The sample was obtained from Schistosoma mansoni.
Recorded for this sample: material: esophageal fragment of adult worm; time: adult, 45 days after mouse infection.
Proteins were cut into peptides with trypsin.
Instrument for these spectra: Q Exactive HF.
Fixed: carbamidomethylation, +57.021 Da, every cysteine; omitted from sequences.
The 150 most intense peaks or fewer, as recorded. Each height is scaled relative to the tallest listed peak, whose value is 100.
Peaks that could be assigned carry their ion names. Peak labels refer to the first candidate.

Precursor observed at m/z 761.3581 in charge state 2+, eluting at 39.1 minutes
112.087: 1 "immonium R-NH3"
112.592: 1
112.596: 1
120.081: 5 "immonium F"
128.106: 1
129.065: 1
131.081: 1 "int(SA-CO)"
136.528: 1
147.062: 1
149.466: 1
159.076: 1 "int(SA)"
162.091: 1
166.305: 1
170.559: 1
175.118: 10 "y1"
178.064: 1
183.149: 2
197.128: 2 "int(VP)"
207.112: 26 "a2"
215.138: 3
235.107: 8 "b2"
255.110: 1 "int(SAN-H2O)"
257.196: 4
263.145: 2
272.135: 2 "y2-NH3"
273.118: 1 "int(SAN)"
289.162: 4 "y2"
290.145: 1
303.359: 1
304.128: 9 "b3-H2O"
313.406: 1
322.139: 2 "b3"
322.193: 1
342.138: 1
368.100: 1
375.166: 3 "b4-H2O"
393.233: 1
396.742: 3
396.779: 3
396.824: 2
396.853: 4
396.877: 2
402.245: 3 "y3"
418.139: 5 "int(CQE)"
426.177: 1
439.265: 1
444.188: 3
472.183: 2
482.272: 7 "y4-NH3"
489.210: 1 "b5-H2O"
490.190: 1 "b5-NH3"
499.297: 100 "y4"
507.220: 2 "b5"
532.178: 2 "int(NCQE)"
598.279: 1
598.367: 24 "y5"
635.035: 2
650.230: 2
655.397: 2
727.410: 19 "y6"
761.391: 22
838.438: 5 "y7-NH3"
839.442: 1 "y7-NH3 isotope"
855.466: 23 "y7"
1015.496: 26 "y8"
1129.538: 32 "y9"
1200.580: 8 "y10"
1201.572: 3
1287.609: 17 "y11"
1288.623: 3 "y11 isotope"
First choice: SFSANCQEVPINR [very high, 99%]
Mods: only the fixed ones
Theoretical neutral mass: 1520.7042 Da
Explained intensity: 81%
Bond coverage: 11 of 12
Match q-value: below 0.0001
Taxon: Schistosoma mansoni
Measured neutral mass: 1520.702 Da